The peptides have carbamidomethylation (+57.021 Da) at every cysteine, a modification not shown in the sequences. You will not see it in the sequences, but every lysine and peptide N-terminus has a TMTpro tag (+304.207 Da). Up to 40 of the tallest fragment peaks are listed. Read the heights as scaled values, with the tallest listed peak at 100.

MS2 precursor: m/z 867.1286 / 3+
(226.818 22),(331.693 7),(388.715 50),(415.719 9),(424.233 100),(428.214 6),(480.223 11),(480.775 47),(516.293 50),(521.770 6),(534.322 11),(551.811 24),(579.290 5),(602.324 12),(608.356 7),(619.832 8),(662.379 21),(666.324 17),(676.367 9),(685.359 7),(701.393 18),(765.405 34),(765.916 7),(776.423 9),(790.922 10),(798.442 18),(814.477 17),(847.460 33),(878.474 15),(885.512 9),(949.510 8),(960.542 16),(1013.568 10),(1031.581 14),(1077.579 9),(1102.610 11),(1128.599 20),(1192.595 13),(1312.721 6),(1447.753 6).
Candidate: GGHEIPM(+15.99)PVITQIGEYLNTIP
Est. probability: 90%
Modified residues: oxidation on M7; Chemical formula: C111[13C]7H188N26[15N]2O35S; Calculated mass: 2598.3688 Da; Mass error: -1.9 ppm; Matched intensity: 13%; Bonds covered: 7 of 20; Protein: Serine esterase, putative (estA, Q6MIF3); Residues: 206-226; Protein's organism: Bdellovibrio bacteriovorus; Observed mass: 2598.364 Da
Peak annotations:
m/z 521.77: b7++
m/z 619.83: b9++
m/z 676.37: b10++
m/z 685.36: b4
m/z 790.92: b12++
m/z 798.44: b5
m/z 847.46: b13++

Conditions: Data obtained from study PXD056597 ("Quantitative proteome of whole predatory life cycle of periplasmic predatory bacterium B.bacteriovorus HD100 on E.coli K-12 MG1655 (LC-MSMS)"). Species sampled: Bdellovibrio bacteriovorus HD100. Sample conditions: strain: HD100 and K-12 MG1655; material: cell pellet; genotype: wild type; medium: Ca/HEPES buffer. Proteins were cut into peptides with trypsin. The measurements were made on Orbitrap Fusion Lumos.